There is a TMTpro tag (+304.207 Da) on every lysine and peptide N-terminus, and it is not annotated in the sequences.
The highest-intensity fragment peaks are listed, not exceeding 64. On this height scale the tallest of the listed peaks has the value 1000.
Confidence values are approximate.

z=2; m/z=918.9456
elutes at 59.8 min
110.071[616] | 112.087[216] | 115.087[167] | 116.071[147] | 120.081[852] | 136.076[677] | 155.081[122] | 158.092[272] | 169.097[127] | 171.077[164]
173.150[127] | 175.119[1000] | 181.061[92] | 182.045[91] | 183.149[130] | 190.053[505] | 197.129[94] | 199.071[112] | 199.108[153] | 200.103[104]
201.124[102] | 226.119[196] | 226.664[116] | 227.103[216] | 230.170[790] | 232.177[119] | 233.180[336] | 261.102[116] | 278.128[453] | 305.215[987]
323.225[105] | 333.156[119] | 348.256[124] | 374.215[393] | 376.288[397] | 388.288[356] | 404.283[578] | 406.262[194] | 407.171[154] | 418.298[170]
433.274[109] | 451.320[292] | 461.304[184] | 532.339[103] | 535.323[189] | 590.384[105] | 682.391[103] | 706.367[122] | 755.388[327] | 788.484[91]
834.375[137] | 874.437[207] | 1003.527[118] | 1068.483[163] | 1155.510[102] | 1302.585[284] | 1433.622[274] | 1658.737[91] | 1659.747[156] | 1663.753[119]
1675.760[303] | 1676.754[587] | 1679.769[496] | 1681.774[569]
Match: VMFSSFGQIEECR
Est. probability: 99%
Also possible: n/a
Modified residues: only the fixed ones
Precursor mass error: -5.7 ppm
Matched intensity: 38%
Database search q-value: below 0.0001
Protein match: CUGBP Elav-like family member 1 (CELF1, Q92879)
Residues: 126-138
Stretches of unproven order: S5-F6, G7-E10
Matched peaks:
175.12	y1 +R
278.13	y2 +C
407.17	y3 +E
834.38	y7
1068.48	y9 +SF
1155.51	y10 +S
1302.59	y11 +F
1433.62	y12 +M
404.28	b1 +V
535.32	b2 +M
682.39	b3 +F
1003.53	b6 +SSF
158.09	y1-NH3
261.10	y2-NH3
376.29	a1
333.16	internal FGQ
112.09	imm R-NH3
120.08	imm F
305.22	cleaved tag

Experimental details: Organism: Homo sapiens. Proteins were cut into peptides with trypsin. Instrument: Orbitrap Exploris 480; fragmentation: HCD.